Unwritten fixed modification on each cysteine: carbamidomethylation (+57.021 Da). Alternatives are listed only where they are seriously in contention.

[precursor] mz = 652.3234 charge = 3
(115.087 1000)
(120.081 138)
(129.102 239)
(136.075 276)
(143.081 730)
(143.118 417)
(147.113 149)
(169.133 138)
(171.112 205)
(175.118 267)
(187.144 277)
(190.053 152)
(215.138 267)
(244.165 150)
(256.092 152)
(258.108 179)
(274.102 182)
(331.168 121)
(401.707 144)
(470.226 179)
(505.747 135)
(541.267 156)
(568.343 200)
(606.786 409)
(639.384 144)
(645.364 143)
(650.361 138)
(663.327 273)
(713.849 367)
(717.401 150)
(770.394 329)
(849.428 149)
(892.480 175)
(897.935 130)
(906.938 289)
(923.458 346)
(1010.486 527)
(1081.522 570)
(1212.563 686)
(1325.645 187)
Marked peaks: 175.118 [y1 +R], 650.361 [y5], 923.458 [y8 +GSE], 1010.486 [y9 +S], 505.747 [y9++], 1081.522 [y10 +A], 541.267 [y10++], 1212.563 [y11 +M], 606.786 [y11++], 1325.645 [y12 +I], 663.327 [y12++], 713.849 [y13++ +T], 770.394 [y14++ +L], 849.428 [y16++ +GT], 906.938 [y17++ +D], 143.081 [b2 +AA], 258.108 [b3 +D], 897.935 [y17-H2O++], 115.087 [a2], 187.144 [int(TL-CO)], 215.138 [int(TL)], 256.092 [int(DGT-H2O)], 274.102 [int(DGT)], 120.081 [Imm-F]
Candidate: AADGTLTIMASGSEEAFKR (confidence 99%)
Modifications: none
Elemental formula: C82H135N23O30S
Calculated mass: 1953.9466 Da
Precursor mass error: +0.9 ppm
Explained intensity: 73%
Source protein: L-threonate dehydrogenase (AXG93_4888s1040, A0A176VKK1)
Organism: Marchantia polymorpha
Neutral mass: 1953.948 Da

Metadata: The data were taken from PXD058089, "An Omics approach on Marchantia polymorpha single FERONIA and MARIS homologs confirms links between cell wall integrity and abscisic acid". The sample was obtained from Marchantia polymorpha. Sample details: run type: fraction series; material: thallus with rhizoids; pooled conditions: Tak-1, Tak-2, Mpfer-1, Mpmri-1; extract: strong cation exchange fractionation; fraction: SCX fraction 7. The digestion used trypsin. Precursors were fragmented using HCD; instrument: Q Exactive Plus.